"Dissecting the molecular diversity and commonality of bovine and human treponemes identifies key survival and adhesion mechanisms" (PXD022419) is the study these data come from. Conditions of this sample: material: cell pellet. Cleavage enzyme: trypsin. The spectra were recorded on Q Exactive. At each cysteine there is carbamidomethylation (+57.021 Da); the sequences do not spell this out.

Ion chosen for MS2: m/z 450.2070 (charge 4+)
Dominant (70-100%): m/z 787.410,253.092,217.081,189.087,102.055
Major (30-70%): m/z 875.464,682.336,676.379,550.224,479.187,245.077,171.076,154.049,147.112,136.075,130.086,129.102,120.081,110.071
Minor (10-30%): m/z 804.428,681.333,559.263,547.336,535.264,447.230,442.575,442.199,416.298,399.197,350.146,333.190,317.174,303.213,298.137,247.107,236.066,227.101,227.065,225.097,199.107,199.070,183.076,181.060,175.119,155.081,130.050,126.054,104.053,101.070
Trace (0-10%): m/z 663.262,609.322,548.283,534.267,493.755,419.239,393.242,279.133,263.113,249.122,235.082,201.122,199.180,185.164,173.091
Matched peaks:
ion	m/z
imm. Q	101.070
imm. E	102.055
imm. M	104.053
imm. H	110.071
y1-H2O	129.102
y1-NH3	130.086
y1	147.112
a2	225.097
b2-H2O	235.082
b2	253.092
internal PEA	298.137
y2	303.213
b3	350.146
y3	416.298
b4	479.187
y8-H2O++	493.755
y4	547.336
b5	550.224
y5	676.379
y6-NH3	787.410
Shortlist:
#1 DHPEAEDEAQEMLRK, 99%
Elemental formula: C73H116N22O29S
Observed mass: 1796.799 Da